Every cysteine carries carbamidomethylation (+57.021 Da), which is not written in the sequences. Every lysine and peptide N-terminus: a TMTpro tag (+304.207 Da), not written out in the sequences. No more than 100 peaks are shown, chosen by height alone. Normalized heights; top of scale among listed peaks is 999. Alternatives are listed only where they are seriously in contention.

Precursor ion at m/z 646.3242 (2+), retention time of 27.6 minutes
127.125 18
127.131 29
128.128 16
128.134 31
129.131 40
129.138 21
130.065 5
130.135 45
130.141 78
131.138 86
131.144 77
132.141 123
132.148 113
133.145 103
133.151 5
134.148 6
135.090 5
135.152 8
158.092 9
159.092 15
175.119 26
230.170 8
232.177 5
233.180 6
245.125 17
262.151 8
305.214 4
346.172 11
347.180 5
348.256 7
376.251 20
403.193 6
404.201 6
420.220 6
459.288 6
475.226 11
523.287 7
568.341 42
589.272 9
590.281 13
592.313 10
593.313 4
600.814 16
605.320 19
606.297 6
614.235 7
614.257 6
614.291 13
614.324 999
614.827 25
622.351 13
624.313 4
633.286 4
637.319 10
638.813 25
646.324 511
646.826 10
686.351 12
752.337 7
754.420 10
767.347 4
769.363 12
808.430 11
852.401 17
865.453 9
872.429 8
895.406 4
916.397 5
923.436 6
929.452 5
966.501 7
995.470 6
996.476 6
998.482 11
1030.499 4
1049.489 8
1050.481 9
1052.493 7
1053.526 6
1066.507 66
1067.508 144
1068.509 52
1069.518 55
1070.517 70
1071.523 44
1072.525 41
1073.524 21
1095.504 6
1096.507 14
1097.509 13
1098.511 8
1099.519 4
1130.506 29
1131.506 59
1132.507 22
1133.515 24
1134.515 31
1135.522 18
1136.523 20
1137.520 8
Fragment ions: 175.119 -> y1 | 262.151 -> y2 | 420.220 -> y4 | 606.297 -> y5 | 769.363 -> y6 | 916.397 -> y7 | 376.251 -> b1 | 523.287 -> b2 | 686.351 -> b3 | 872.429 -> b4 | 929.452 -> b5 | 1030.499 -> b6 | 158.092 -> y1-NH3 | 245.125 -> y2-NH3 | 346.172 -> y3-NH3 | 403.193 -> y4-NH3 | 589.272 -> y5-NH3 | 752.337 -> y6-NH3 | 852.401 -> y7-CH4SO | 459.288 -> b2-CH4SO | 622.351 -> b3-CH4SO | 808.430 -> b4-CH4SO | 865.453 -> b5-CH4SO | 966.501 -> b6-CH4SO | 1053.526 -> b7-CH4SO | 348.256 -> a1 | 614.324 -> precursor-CH4SO++ | 637.319 -> precursor-H2O++ | 646.324 -> precursor++ | 159.092 -> imm. W | 305.214 -> tag ion | 127.125 -> tag reporter | 127.131 -> tag reporter | 128.128 -> tag reporter | 128.134 -> tag reporter | 129.131 -> tag reporter | 129.138 -> tag reporter | 130.135 -> tag reporter | 130.141 -> tag reporter | 131.138 -> tag reporter | 131.144 -> tag reporter | 132.141 -> tag reporter | 132.148 -> tag reporter | 133.145 -> tag reporter | 133.151 -> tag reporter | 134.148 -> tag reporter | 135.152 -> tag reporter | 614.827 -> precursor-CH4SO++ 13C | 646.826 -> precursor++ 13C
Top candidate: AM[+15.9949]YWGTSR
Posterior probability: 80%
Measured neutral mass: 1290.634 Da

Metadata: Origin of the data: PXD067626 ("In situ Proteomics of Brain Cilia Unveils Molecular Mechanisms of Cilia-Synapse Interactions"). The sample was obtained from Mus musculus. Experimental condition: extract: streptavidin-enriched biotinylated proteins; fraction: fraction 10. Enzymatic digestion was performed using trypsin. Note that fragmentation was by HCD.